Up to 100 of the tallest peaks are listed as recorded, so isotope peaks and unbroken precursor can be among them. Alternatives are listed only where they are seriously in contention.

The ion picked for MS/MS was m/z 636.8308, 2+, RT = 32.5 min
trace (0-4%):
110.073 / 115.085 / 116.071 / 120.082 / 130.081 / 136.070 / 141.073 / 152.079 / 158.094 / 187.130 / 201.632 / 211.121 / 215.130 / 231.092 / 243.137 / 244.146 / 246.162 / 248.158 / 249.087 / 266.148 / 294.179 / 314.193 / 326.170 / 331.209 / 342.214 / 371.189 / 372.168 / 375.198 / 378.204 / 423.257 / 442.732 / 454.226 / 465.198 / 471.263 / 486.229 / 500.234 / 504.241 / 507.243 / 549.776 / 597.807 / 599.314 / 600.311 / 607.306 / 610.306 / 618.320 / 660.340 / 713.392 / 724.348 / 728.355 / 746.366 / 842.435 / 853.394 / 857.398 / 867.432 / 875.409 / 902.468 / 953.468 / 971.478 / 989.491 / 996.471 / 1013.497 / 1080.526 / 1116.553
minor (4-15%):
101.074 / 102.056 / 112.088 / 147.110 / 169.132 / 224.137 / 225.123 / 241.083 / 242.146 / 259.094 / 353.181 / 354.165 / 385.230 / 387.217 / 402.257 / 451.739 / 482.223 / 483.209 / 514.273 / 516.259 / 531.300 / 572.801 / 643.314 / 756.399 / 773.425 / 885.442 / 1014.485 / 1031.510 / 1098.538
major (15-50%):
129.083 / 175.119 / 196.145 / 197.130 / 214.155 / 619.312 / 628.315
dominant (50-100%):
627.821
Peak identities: Imm-E 102.056; Imm-R-NH3 112.088; y1-NH3 158.094; y1 175.119; a2 214.155; b2-H2O 224.137; b2-NH3 225.123; internal EE-H2O 241.083; b2 242.146; internal EE 259.094; y2-NH3 314.193; b3-H2O 353.181; b3-NH3 354.165; b3 371.189; y3-NH3 385.230; y6++ 387.217; y3 402.257; y7-H2O++ 442.732; y7++ 451.739; b4-H2O 482.223; b4-NH3 483.209; internal EEAR 486.229; b4 500.234; y4-NH3 514.273; y8++ 516.259; y4 531.300; b9++ 549.776; y9++ 572.801; precursor-H2O++ 627.821; precursor-NH3++ 628.315; y5-NH3 643.314; y5 660.340; b6-H2O 724.348; y6-NH3 756.399; y6 773.425; b7-H2O 853.394; y7-NH3 885.442; y7 902.468; y8-H2O 1013.497; y8-NH3 1014.485; y8 1031.510; b9-H2O 1080.526; b9 1098.538
Possible identities:
- QIEELEEARR | 99%
Modified residues: none; Elemental formula: C52H89N17O20; Calculated mass: 1271.6470 Da; Cleavages seen: 8 of 9; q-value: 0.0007; Stretches of unproven order: A8-R9

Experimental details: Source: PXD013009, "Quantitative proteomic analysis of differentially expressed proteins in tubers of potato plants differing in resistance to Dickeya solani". The sample originates from Solanum tuberosum. Experimental condition: material: tuber tissue. The peptides result from digestion with trypsin. Note that the instrument was Q Exactive.